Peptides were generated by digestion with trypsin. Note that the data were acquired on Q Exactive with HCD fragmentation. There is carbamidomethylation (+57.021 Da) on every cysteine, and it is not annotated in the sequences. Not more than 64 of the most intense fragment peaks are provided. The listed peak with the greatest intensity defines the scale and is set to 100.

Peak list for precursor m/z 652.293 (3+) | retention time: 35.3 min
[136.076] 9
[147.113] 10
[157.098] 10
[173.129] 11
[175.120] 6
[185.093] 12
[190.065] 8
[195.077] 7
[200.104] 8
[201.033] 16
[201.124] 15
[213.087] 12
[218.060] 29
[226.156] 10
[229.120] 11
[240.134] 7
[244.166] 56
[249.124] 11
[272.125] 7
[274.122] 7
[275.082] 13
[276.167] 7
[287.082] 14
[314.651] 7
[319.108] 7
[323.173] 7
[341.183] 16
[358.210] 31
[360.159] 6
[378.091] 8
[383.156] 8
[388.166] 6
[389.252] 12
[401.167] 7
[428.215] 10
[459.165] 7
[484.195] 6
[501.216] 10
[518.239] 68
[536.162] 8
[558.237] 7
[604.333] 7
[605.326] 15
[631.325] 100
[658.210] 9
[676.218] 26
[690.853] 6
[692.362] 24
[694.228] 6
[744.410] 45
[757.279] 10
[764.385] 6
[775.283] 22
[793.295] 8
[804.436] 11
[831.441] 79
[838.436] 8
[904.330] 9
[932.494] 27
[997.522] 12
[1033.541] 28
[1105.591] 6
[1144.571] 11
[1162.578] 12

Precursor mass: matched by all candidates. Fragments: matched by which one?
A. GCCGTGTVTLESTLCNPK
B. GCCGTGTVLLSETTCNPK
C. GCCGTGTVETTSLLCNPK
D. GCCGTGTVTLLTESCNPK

Answer C: GCCGTGTVETTSLLCNPK. Matching b and y ions: 11 for A, 11 for B, 15 for C and 11 for D.

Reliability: near certain, 99%
Marked peaks: y(1) 147.113 | int. TV-CO 173.129 | a(2) 190.065 | int. TV 201.124 | b(2) 218.060 | y(2)-H2O 226.156 | int. VE 229.120 | y(2) 244.166 | int. LC 274.122 | int. CN 275.082 | int. CGT 319.108 | y(3)-NH3 341.183 | y(3) 358.210 | b(3) 378.091 | int. LCN 388.166 | y(4)-NH3 501.216 | y(4) 518.239 | b(5) 536.162 | y(5) 631.325 | b(7)-H2O 676.218 | b(7) 694.228 | y(6) 744.410 | b(8)-H2O 775.283 | b(8) 793.295 | y(7) 831.441 | b(9)-H2O 904.330 | y(8) 932.494 | y(9) 1033.541 | y(10)-H2O 1144.571 | y(10) 1162.578